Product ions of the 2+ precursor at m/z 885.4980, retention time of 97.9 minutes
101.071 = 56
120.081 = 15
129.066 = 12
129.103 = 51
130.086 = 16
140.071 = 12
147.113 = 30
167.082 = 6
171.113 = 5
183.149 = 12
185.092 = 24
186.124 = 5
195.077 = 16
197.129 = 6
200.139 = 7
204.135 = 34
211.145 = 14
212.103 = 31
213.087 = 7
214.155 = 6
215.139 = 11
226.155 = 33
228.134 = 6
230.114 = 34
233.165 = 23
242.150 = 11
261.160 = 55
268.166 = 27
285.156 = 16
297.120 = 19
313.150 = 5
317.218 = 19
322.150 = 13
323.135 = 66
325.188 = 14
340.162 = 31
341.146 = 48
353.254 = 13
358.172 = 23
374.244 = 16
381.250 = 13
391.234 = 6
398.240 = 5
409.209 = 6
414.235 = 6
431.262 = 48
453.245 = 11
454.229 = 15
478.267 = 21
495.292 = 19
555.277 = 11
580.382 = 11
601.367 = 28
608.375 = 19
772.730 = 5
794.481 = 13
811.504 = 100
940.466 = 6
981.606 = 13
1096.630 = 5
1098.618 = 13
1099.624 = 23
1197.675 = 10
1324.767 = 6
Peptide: none found
Measured neutral mass: 1768.981 Da

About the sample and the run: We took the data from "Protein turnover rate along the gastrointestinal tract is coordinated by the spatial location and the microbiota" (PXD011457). The biological material was derived from Mus musculus. Recorded for this sample: fraction: SAX fraction pH 11. Cleavage enzyme: trypsin. Fragmentation used: HCD.